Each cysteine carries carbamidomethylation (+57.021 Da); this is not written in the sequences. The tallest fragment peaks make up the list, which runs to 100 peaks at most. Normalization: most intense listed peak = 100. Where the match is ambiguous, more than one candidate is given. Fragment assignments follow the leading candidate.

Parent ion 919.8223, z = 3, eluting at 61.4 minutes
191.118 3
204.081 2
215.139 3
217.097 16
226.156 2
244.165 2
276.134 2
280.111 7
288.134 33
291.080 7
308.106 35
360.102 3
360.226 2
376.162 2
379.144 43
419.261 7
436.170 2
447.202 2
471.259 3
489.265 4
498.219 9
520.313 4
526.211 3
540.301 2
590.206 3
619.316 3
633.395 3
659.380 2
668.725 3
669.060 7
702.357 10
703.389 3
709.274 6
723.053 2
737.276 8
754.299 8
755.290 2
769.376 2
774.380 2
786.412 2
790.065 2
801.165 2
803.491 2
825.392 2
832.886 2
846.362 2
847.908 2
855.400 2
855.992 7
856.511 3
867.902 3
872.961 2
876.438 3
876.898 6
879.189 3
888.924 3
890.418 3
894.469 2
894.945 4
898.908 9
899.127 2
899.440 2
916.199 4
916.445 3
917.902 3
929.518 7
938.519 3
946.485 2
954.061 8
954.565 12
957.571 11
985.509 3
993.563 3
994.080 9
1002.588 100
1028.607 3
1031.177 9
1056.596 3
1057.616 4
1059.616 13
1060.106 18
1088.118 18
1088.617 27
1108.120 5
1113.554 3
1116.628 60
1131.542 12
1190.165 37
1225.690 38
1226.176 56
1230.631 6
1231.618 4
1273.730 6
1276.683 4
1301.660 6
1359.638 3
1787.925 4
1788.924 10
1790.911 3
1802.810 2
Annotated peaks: 419.261 [y4]; 520.313 [y5]; 633.395 [y6]; 957.571 [y9]; 1028.607 [y10]; 855.992 [y17^2+]; 954.061 [y19^2+]; 1002.588 [y20^2+]; 1059.616 [y21^2+]; 1088.118 [y22^2+]; 1116.628 [y23^2+]; 1190.165 [y24^2+]; 1225.690 [y25^2+]; 308.106 [b2]; 379.144 [b3]; 526.211 [b4]; 754.299 [b7]; 993.563 [y20-H2O^2+]; 994.080 [y20-NH3^2+]; 1108.120 [y23-NH3^2+]; 737.276 [b7-NH3]; 280.111 [a2]; 498.219 [a4]; 215.139 [internal LT]; 276.134 [internal AFG]; 376.162 [internal FGGN]; 954.565 [y19^2+ isotope]; 1088.617 [y22^2+ isotope]
Match: FCAFGGNPPVTGPRSALAPNLLTSGKK
Match confidence: secure, 99%
Calculated monoisotopic mass: 2756.4432 Da
Backbone bonds with an ion: 13 of 26
Taxon: Homo sapiens
Order not shown by the fragments: F1-C2, P9-V10, T11-L17, P19-L21, S24-K27

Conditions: Species sampled: Homo sapiens. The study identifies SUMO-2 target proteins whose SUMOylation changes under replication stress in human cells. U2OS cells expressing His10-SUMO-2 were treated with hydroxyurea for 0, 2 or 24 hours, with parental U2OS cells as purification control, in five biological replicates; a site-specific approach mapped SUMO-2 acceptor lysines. Proteins were digested with trypsin. Which fragmentation method? HCD.